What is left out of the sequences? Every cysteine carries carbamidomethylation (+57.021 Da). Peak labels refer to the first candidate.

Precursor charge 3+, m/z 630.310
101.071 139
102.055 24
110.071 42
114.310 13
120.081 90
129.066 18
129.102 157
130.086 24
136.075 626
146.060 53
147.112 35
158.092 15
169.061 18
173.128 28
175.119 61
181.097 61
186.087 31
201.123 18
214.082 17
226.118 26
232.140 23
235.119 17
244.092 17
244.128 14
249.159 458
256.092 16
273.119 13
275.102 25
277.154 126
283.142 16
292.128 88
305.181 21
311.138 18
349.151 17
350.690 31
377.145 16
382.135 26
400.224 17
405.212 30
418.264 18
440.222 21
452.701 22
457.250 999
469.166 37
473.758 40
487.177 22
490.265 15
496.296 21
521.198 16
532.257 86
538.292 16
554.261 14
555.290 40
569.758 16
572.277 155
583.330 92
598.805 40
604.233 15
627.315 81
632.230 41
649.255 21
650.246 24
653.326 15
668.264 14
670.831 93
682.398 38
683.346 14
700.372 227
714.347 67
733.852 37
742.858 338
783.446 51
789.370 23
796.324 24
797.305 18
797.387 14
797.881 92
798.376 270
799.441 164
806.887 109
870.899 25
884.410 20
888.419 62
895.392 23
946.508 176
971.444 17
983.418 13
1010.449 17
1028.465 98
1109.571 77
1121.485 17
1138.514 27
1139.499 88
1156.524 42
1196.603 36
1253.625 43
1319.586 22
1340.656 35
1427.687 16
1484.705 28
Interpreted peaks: y_4 = 457.250; imm. Y = 136.075; a_2 = 249.159; y_14++ = 742.858; y_15-NH3++ = 798.376; y_6 = 700.372; y_8 = 946.508; y_7 = 799.441; y_5 = 572.277; imm. Q = 101.071; b_2 = 277.154; y_15++ = 806.887; y_12++ = 670.831; y_15-H2O++ = 797.881; imm. F = 120.081; int(YQ) = 292.128; y_11++ = 627.315; y_9 = 1109.571; y_13++ = 714.347; y_16++ = 888.419; y_1 = 175.119; y_11 = 1253.625; y_10++ = 598.805; y_9++ = 555.290; y_8++ = 473.758; y_14-H2O++ = 733.852; y_10 = 1196.603; y_12 = 1340.656; int(QG) = 186.087; y_6++ = 350.690; b_3 = 405.212; y_14 = 1484.705; int(PQ) = 226.118; y_2 = 232.140; y_4-NH3 = 440.222; int(YF) = 311.138; y_7++ = 400.224; int(YQG) = 349.151; int(PQG) = 283.142; y_13 = 1427.687; y_1-NH3 = 158.092; int(FVKD) = 490.265; y_6-NH3 = 683.346; int(KD) = 244.128; int(QGS) = 273.119
Best hit: IYQGSSGSYFVKDPQGR
How sure: 99%
Mods: none; Formula: C84H125N23O27; Intensity explained: 75%; Organism: Homo sapiens; Order not shown by the fragments: P14-Q15

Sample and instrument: The biological material was derived from Homo sapiens. Recorded for this sample: material: right atrium biopsy; clinical group: mitral valve regurgitation; fraction: 11. The peptides come from proteins digested with trypsin. The measurements used Q Exactive as the mass spectrometer and HCD for fragmentation.